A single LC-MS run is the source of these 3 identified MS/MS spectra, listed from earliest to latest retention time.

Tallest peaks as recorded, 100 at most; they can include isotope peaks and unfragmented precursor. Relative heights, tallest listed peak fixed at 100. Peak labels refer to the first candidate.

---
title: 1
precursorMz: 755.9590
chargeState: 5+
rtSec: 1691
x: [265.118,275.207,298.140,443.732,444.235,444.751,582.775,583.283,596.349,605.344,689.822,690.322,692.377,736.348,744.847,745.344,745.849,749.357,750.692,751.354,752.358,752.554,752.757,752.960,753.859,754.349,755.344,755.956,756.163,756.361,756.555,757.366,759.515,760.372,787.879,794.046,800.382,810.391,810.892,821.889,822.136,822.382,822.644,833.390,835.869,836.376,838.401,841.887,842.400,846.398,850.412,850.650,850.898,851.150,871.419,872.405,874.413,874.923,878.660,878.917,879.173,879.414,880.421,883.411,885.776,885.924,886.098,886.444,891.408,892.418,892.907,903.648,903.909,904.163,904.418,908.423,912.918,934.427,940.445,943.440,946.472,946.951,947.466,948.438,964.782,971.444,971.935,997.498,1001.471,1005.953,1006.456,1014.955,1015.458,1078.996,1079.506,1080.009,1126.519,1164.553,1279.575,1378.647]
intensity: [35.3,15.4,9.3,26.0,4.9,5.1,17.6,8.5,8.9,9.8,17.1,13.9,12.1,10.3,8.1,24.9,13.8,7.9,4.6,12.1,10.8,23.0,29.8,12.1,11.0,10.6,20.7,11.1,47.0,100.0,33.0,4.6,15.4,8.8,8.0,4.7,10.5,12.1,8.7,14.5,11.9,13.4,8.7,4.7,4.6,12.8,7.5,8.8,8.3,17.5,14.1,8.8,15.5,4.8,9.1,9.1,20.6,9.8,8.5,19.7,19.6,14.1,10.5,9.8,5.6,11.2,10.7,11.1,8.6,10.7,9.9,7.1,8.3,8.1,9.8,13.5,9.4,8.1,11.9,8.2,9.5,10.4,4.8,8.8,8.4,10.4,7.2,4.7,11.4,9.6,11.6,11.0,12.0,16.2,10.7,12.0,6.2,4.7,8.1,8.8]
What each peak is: y2 +KK 275.207, y5 +C(cam)KE 692.377, y7 +GH 886.444, y7++ 443.732, y8 +D 1001.471, y9 +Y 1164.553, y9++ 582.775, y10 +D 1279.575, y11 +V 1378.647, y11++ 689.822, y12++ +Q 753.859, y13++ +I 810.391, y16++ +GSK 946.472, b2 +TY 265.118, b13++ 835.869, b14++ +L 892.418, b16++ +TG 971.444, b17++ +S 1014.955, b18++ +K 1078.996, b22+++ 871.419, y12-H2O++ 744.847, y12-NH3++ 745.344, b14-H2O++ 883.411, b15-NH3++ 934.427, b17-H2O++ 1005.953, b19-H2O++ 1126.519, precursor-NH3^5 752.554, precursor^5 755.956, y7++ isotope 444.235, y11++ isotope 690.322, y12-NH3++ isotope 745.849, precursor-NH3^5 isotope 752.757, precursor-NH3^5 2nd isotope 752.960, precursor^5 isotope 756.163, precursor^5 2nd isotope 756.361, precursor^5 3rd isotope 756.555, y13++ isotope 810.892, b17-H2O++ isotope 1006.456, b17++ isotope 1015.458, b18++ isotope 1079.506, b18++ 2nd isotope 1080.009
Rank 1: TYLNHC(cam)ELHRDAC(cam)LTGSKIQVDYDGHC(cam)KEKK (confident, 99%)
Calculated mass: 3774.7665 Da | Mass error: -2.1 ppm

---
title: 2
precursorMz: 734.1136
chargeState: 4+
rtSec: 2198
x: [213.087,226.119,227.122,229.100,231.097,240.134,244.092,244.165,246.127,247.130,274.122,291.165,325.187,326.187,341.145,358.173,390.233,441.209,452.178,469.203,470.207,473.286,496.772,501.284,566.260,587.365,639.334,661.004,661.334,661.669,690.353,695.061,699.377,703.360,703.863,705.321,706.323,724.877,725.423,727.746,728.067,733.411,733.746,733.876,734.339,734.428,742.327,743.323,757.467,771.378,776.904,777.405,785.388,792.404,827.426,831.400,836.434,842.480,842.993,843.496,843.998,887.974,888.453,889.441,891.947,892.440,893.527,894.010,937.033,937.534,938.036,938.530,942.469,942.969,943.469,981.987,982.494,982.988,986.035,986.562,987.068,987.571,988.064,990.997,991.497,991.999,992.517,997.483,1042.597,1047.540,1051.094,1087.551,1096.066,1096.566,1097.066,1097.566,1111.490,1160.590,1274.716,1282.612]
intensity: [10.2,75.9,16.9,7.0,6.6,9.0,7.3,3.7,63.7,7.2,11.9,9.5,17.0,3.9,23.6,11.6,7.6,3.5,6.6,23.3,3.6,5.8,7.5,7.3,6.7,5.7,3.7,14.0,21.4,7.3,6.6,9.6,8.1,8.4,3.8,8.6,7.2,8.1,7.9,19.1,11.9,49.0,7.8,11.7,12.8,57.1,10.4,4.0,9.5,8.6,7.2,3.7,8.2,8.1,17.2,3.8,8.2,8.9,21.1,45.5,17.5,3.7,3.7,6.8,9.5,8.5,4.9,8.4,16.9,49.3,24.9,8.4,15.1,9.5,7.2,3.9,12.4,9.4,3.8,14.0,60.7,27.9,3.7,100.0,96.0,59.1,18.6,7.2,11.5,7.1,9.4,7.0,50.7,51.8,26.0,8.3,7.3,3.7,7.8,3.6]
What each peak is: y4 473.286, y6 +PE 699.377, y7 +H 836.434, y8++ +R 496.772, y11++ +VAD 639.334, y12++ +Q 703.360, y13++ +F 776.904, y14++ +T 827.426, y15++ +E 891.947, y16++ +T 942.469, y17++ +P 990.997, y17+++ 661.004, y18++ +I 1047.540, y19++ +P 1096.066, b2 +C(cam)L 274.122, b6 742.327, y10-H2O 1160.590, y17-H2O++ 981.987, y17-NH3++ 982.494, y19-NH3++ 1087.551, a2 246.127, internal PDQ 341.145, internal PDQQ 469.203, internal PDQQP 566.260, a2 isotope 247.130, internal PDQQ isotope 470.207, y17+++ isotope 661.334, y17+++ 2nd isotope 661.669, y12++ isotope 703.863, y13++ isotope 777.405, y16++ isotope 942.969, y16++ 2nd isotope 943.469, y17-NH3++ isotope 982.988, y17++ isotope 991.497, y17++ 2nd isotope 991.999, y19++ isotope 1096.566, y19++ 2nd isotope 1097.066, y19++ 3rd isotope 1097.566
Rank 1: C(cam)LPDQQPIPTETFQVADRHPEVAQR selected as M+1 (probable, 90%)
Calculated mass: 2931.4297 Da

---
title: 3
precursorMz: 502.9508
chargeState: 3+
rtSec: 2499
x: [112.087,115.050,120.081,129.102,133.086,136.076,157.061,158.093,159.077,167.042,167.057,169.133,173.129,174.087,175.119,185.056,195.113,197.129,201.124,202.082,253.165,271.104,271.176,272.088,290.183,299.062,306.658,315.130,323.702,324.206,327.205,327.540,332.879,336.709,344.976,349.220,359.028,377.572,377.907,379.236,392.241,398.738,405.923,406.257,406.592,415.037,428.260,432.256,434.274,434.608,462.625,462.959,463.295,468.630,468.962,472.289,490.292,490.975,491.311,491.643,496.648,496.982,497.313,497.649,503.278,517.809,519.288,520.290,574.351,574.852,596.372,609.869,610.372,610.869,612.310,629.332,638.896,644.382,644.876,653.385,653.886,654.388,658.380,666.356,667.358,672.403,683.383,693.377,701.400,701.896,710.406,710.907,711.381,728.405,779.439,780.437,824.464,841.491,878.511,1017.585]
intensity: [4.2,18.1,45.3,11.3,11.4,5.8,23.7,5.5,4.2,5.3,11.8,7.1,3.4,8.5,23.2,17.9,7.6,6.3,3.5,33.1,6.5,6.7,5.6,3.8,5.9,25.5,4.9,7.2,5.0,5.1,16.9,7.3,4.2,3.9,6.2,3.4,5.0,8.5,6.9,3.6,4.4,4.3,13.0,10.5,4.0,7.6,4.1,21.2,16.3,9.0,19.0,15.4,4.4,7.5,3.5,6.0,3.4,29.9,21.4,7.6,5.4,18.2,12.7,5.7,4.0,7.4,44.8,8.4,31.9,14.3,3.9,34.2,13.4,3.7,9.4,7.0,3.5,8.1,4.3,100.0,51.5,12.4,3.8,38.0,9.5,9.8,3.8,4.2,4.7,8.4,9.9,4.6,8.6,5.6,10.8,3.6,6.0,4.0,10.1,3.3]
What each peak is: y1 +R 175.119, y4 +GSL 432.256, y5 +S 519.288, y6 +F 666.356, y7 +L 779.439, y8 +V 878.511, y9++ +R 517.809, y10++ +L 574.351, y11++ +A 609.869, y12++ +S 653.385, y13++ +N 710.406, b2 +SN 202.082, b6 629.332, b7 +V 728.405, b8 +L 841.491, y1-NH3 158.093, y2-NH3 271.176, y9-NH3 1017.585, y12-H2O++ 644.382, y12-NH3++ 644.876, y13-H2O++ 701.400, y13-NH3++ 701.896, b2-NH3 185.056, b3-H2O 271.104, b3-NH3 272.088, b6-NH3 612.310, b6-NH3++ 306.658, b7-NH3 711.381, b8-NH3 824.464, a2 174.087, internal SA 159.077, internal SL-CO 173.129, internal SL 201.124, internal SALR 428.260, imm R-NH3 112.087, imm F 120.081, y5 isotope 520.290, y10++ isotope 574.852, y11++ isotope 610.372, y11++ 2nd isotope 610.869, y12++ isotope 653.886, y12++ 2nd isotope 654.388, y6 isotope 667.358, y13++ isotope 710.907, y7 isotope 780.437
Rank 1: SNSALRVLFSGSLR (confident, 99%)
Calculated mass: 1505.8314 Da | Mass error: -0.6 ppm

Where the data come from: The specimen is from Homo sapiens. Sample conditions: strain: primary adipose-derived stem cells; medium: StemPro E8 serum- and albumin-free medium; time: 24 h preconditioning; method: nanoUPLC C18 reversed phase, Q Exactive Plus, positive mode, label-free. Digested with trypsin. The peptide ions were fragmented by HCD.